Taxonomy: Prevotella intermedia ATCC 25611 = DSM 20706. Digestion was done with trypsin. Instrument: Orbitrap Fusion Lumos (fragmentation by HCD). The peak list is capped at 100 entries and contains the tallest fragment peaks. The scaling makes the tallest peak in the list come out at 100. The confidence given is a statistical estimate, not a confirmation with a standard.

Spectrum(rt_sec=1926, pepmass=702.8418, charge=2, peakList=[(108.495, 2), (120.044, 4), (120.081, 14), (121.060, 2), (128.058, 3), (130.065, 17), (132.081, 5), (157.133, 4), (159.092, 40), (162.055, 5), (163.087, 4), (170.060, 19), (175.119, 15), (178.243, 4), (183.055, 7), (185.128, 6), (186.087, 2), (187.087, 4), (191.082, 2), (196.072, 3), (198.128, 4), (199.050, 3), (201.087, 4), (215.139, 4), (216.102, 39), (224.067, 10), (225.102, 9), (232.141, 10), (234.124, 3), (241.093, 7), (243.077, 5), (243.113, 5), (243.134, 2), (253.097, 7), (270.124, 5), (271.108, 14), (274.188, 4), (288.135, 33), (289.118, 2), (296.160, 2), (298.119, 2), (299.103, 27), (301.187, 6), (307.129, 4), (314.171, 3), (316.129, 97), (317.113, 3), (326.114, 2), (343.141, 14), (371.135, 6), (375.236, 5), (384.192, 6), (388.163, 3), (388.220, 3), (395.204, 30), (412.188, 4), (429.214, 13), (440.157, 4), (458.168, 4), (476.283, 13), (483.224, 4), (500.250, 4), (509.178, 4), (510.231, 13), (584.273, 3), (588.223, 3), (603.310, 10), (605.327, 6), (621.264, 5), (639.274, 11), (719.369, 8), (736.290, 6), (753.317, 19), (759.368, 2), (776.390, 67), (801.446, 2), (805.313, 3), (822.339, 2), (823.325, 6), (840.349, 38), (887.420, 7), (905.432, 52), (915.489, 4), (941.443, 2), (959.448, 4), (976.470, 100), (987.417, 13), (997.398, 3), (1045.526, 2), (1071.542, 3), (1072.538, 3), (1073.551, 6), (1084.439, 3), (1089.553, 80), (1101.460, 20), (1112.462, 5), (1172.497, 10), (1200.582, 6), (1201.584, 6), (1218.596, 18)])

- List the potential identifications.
  WEIAEGNETTVR [0.99]

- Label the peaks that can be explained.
  int. IA-CO = 157.13; imm. W = 159.09; y(1) = 175.12; int. IA = 185.13; int. AE = 201.09; int. EI-CO = 215.14; int. EI = 243.13; y(2) = 274.19; a(2) = 288.14; int. EIA-H2O = 296.16; b(2)-H2O = 298.12; int. EIA = 314.17; b(2) = 316.13; y(3) = 375.24; b(3) = 429.21; y(4) = 476.28; b(4) = 500.25; y(5) = 605.33; y(6) = 719.37; y(7)-NH3 = 759.37; y(7) = 776.39; y(8)-H2O = 887.42; y(8) = 905.43; y(9)-NH3 = 959.45; y(9) = 976.47; y(10)-H2O = 1071.54; y(10)-H2O isotope = 1072.54; y(10) = 1089.55; y(11)-H2O = 1200.58; y(11)-H2O isotope = 1201.58; y(11) = 1218.60

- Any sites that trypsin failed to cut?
  No site was missed.

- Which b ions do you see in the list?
  b2, b3 and b4.

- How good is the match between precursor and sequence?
  The error is +0.7 ppm relative to the theoretical m/z of 702.8413.

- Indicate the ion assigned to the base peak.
  m/z 976.470 is due to y(9), that is, the last 9 residues (AEGNETTVR), charge 1+.